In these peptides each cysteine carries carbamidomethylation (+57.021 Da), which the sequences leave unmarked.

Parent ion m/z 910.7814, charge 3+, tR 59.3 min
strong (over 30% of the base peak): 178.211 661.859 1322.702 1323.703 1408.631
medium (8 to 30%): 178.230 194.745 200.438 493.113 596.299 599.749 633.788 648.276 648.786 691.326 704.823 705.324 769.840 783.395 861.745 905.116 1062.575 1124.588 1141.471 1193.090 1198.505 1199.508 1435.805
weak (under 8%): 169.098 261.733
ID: SK[GG]TEDHEEAGPLPTK[GG]VNLAHSEI, very weak, 30%; else another sequence or form, moderate, 70%
Measured neutral mass: 2729.322 Da
Peaks accounted for: 661.859 y11 2+, 1408.631 b12, 1323.703 y11 13C, 1322.702 y11, 1199.508 b10 13C, 705.324 b12 2+ 13C, 704.823 b12 2+, 1141.471 b9, 1198.505 b10, 905.116 p-NH3 3+, 648.276 b11 2+, 1124.588 y9, 1435.805 y12, 599.749 b10 2+, 783.395 y7

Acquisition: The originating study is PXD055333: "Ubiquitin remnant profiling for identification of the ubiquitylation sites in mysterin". The sample was sourced from Homo sapiens. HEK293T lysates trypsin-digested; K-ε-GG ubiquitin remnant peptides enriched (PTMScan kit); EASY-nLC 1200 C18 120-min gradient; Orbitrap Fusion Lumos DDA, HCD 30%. The digest was prepared with trypsin. The mass spectrometer used was Orbitrap Fusion Lumos, with HCD as the fragmentation method.